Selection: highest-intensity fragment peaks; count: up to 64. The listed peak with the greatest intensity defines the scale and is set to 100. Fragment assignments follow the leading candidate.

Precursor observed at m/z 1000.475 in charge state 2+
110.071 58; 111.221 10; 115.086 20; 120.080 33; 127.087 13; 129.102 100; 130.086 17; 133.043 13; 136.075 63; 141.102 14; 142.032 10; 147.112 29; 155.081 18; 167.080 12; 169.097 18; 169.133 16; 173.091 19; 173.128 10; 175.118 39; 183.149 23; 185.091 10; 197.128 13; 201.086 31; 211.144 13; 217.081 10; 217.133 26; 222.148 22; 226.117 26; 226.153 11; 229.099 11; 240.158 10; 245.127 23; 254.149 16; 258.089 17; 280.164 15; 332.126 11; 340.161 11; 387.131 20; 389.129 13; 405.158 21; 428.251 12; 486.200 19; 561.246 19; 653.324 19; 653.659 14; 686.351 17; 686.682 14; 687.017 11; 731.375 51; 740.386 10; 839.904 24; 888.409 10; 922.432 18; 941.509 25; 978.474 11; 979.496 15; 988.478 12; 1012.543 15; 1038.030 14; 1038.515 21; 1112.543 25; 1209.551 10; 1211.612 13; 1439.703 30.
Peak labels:
  147.11 y(1) +K
  740.39 y(6)
  1112.54 y(10)
  1211.61 y(11) +V
  1439.70 y(13) +PM
  922.43 y(16)++ +PFC[Carbamidomethyl]
  254.15 b(2) +[Carbamidomethyl]-VP
  561.25 b(4) +FC[Carbamidomethyl]
  888.41 b(7) +PMV
  130.09 y(1)-NH3
  129.10 a(1)
  226.15 a(2)
  389.13 int. C[Carbamidomethyl]PM
  405.16 int. PFC[Carbamidomethyl]
  120.08 immonium F
  133.04 immonium C(cam)
  136.08 immonium Y
Top hit: [Carbamidomethyl]-VPFC[Carbamidomethyl]PMVGSEVYSTEIK
Confidence in the match: possible

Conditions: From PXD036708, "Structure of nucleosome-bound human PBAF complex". Material from Homo sapiens was analysed. Conditions of this sample: strain: Expi293F; material: purified recombinant PBAF complex bound to acetylated nucleosome; treatment: DSS cross-linking with ADP-BeF3. The proteins had been digested by trypsin. Instrument used: Q Exactive. Fragmentation used: HCD.